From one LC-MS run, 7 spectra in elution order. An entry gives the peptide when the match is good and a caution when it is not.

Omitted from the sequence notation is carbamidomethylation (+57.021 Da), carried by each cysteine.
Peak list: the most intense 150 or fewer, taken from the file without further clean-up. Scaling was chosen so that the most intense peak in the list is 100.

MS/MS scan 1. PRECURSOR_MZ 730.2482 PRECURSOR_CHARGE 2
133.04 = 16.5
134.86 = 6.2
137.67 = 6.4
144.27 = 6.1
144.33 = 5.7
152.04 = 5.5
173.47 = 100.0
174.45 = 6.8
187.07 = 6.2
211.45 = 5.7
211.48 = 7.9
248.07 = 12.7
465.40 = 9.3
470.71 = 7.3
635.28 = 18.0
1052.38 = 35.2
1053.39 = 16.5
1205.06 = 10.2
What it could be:
* SCCPCCPSGCSK	85%
Share of listed intensity explained: 35% | Backbone bonds with an ion: 3 of 11 | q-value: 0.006
Marked peaks:
133.04 → immonium C(cam)
248.07 → b2
635.28 → y6
1052.38 → y9
1053.39 → y9 iso1

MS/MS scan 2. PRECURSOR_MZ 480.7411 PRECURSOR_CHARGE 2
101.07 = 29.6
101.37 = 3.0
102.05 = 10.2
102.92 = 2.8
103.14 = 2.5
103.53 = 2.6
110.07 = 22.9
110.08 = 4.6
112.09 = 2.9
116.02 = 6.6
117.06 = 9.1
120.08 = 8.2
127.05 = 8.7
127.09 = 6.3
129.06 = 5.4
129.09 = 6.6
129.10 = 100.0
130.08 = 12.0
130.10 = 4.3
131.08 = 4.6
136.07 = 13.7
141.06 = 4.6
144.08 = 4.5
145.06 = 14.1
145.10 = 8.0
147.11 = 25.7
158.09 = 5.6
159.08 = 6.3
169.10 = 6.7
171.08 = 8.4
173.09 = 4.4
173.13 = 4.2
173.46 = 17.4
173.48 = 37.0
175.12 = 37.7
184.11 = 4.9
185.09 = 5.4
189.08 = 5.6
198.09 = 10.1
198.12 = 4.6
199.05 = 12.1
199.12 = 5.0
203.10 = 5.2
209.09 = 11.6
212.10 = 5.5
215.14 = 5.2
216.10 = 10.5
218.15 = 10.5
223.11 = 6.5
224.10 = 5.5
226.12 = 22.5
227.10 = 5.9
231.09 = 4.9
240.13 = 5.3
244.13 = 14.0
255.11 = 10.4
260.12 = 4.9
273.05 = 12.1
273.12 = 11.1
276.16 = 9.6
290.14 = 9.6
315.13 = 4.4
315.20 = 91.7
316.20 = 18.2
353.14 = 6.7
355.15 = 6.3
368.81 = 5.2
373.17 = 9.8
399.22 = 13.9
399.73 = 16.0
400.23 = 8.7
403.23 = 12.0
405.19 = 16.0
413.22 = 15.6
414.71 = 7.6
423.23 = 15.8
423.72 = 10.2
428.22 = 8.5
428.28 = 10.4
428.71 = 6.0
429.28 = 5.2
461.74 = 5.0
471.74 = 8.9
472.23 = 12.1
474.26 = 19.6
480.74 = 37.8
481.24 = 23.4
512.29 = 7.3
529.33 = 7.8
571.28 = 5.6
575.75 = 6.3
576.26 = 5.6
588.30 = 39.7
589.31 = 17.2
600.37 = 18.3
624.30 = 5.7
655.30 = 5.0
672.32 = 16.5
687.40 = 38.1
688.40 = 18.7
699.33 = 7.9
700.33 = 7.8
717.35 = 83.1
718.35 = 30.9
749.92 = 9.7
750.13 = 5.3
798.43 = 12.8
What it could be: not identified

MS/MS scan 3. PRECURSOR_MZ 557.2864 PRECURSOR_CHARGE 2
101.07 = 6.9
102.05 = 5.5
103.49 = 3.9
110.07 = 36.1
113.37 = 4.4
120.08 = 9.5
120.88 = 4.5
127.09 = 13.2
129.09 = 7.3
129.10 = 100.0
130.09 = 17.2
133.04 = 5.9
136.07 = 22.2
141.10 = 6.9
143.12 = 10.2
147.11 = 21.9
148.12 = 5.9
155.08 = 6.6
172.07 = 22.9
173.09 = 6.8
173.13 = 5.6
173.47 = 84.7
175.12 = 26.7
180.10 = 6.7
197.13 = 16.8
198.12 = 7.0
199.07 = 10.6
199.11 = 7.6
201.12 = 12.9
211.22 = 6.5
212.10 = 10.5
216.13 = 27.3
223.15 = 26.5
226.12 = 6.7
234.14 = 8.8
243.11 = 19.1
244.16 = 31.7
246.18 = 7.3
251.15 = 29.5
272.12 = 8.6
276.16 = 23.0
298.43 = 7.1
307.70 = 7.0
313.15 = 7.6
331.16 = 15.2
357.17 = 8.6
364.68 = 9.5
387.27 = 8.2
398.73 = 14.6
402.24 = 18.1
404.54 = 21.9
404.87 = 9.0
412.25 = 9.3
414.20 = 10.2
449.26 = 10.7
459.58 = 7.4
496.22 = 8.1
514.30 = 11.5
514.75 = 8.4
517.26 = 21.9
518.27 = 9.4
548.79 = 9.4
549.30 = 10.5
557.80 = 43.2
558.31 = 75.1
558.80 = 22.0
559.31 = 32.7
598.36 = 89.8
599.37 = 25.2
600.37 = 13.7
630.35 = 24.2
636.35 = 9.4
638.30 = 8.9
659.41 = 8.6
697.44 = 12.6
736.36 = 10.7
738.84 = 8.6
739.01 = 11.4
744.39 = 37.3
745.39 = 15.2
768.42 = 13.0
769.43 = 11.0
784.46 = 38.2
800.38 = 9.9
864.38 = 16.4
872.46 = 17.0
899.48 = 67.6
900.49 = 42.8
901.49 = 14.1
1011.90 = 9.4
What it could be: unknown

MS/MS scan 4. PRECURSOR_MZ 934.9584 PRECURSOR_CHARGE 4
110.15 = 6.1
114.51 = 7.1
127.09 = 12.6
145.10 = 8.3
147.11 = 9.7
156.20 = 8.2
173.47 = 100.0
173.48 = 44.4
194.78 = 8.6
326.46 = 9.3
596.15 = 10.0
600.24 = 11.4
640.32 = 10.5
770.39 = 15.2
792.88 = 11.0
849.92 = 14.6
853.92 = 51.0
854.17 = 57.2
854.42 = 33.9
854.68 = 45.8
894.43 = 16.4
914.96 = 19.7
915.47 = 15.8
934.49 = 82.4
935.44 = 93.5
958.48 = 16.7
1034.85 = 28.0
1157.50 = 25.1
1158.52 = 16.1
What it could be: none found

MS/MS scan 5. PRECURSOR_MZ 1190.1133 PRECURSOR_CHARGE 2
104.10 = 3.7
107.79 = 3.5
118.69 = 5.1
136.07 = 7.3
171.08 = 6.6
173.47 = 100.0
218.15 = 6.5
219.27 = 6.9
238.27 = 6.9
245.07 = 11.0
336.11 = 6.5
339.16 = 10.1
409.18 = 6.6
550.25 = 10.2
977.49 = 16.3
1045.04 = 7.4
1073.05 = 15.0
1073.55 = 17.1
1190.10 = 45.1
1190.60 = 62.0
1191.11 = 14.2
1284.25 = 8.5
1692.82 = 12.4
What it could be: none found

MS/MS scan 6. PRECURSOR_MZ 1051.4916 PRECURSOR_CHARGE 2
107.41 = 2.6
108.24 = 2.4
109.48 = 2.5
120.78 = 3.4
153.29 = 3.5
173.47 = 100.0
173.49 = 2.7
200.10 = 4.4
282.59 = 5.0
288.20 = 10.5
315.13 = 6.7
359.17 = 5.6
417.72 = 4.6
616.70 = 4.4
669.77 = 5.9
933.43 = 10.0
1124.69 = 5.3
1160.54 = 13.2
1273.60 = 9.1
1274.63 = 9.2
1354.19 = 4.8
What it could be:
* AQDVDNWLNIDENTADIR	90%
Share of listed intensity explained: 16% | Backbone bonds with an ion: 4 of 17 | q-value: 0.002
Marked peaks:
200.10 → b2
288.20 → y2
315.13 → b3
1160.54 → y10

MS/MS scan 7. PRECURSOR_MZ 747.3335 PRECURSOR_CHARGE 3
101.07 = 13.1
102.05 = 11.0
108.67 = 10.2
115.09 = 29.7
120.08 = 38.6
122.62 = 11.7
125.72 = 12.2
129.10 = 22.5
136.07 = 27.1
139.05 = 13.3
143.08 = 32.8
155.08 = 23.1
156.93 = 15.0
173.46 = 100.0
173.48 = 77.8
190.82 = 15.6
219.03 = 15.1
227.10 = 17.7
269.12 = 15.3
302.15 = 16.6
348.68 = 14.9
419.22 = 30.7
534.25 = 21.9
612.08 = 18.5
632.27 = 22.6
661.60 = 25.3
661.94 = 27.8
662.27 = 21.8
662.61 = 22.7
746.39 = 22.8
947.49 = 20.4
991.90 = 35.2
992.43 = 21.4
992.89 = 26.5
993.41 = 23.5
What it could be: none found

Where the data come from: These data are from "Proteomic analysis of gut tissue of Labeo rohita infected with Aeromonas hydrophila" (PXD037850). Material from Labeo rohita was analysed. Conditions of this sample: material: intestine tissue; treatment: vehicle (PBS injection); time: 48 hours post infection. The proteins had been digested by trypsin. Which instrument and fragmentation? Orbitrap Fusion and HCD.